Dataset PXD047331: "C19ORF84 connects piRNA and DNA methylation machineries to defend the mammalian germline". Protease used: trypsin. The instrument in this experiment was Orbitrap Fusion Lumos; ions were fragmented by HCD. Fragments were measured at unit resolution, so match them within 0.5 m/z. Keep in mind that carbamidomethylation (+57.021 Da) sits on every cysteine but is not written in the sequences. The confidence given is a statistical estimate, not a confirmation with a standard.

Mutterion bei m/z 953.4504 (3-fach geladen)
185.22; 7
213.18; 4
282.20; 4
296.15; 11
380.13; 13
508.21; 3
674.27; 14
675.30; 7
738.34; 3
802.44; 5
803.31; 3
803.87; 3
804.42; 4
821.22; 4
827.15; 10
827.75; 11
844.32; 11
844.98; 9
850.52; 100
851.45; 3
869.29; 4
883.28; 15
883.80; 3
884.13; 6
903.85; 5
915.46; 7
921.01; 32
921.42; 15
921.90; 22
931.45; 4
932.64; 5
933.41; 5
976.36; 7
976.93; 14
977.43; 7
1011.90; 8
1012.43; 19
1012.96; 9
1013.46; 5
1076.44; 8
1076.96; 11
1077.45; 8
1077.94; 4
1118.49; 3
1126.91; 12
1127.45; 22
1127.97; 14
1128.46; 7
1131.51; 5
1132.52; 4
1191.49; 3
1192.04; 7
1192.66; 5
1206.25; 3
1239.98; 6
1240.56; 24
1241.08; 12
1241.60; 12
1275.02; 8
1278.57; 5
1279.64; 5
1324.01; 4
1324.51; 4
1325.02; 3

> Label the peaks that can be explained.
a2 = 185.22; b2 = 213.18; b3-H3PO4 = 282.20; b3 = 380.13; b5-H3PO4 = 508.21; y6 = 674.27; y6 13C = 675.30; b7-H3PO4 = 738.34; y7 = 802.44; y7 13C = 803.31; y14^2 = 803.87; y22^3 = 827.15; y23-H3PO4^3 = 850.52; b17-H3PO4^2 = 915.46; p-H3PO4^3 = 921.01; y8 = 931.45; y17^2 = 976.93; y18^2 = 1012.43; y19^2 = 1076.96; y20^2 = 1127.45; y10 = 1131.51; y10 13C = 1132.52; y21^2 = 1191.49; y22^2 = 1240.56; y11 = 1278.57; y11 13C = 1279.64

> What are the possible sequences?
LVS[Phospho]PETEASEESLQFSLEKPTTAER, 0.98

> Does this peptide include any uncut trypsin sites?
Zero.

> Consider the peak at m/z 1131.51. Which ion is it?
Assignment for m/z 1131.51: y10, i.e. the last 10 residues (SLEKPTTAER), charge 1+.